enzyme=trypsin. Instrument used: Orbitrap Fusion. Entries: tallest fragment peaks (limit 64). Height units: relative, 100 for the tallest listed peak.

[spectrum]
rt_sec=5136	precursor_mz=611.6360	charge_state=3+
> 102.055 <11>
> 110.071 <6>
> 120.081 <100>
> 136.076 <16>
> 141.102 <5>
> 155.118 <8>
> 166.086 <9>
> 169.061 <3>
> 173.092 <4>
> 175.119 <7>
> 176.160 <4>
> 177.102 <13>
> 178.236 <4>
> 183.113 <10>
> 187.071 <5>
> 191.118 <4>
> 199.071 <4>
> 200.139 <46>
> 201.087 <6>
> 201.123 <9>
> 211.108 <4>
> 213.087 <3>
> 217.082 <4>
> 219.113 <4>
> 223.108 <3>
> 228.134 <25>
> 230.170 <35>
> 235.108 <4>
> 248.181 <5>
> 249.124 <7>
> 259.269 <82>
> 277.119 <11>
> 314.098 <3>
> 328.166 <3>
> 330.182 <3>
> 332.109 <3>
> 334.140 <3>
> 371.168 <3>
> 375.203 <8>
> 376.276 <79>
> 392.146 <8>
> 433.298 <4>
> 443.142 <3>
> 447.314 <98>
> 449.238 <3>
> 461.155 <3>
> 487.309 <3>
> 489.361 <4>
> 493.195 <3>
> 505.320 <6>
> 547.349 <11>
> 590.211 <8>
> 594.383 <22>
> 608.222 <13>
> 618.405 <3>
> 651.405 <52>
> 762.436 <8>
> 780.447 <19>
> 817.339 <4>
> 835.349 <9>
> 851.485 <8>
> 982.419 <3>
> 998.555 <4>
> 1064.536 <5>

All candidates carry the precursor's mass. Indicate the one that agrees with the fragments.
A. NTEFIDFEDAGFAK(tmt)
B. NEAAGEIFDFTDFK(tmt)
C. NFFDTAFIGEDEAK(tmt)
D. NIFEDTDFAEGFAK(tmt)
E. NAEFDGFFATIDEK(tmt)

Choice D, NIFEDTDFAEGFAK(tmt). Matched ions (b and y): 4 for A, 1 for B, 2 for C, 11 for D and 2 for E.

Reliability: 99%
Explained peaks: 120.081 -> imm F, 447.314 -> y2, 376.276 -> y1, 651.405 -> y4, 200.139 -> a2, 230.170 -> intact tag, 228.134 -> b2, 594.383 -> y3, 780.447 -> y5, 102.055 -> imm E, 277.119 -> FE internal, 835.349 -> b7, 375.203 -> b3, 392.146 -> FED internal, 851.485 -> y6, 762.436 -> y5-H2O, 249.124 -> FE-CO internal, 201.087 -> AE internal, 187.071 -> EG internal, 219.113 -> FA internal, 191.118 -> FA-CO internal, 998.555 -> y7, 817.339 -> b7-H2O, 217.082 -> DT internal, 199.071 -> DT-H2O internal, 173.092 -> AE-CO internal, 211.108 -> b2-NH3, 493.195 -> FEDT internal, 314.098 -> DTD-H2O internal, 332.109 -> DTD internal, 334.140 -> DFA internal, 169.061 -> EG-H2O internal, 461.155 -> EDTD internal, 982.419 -> b8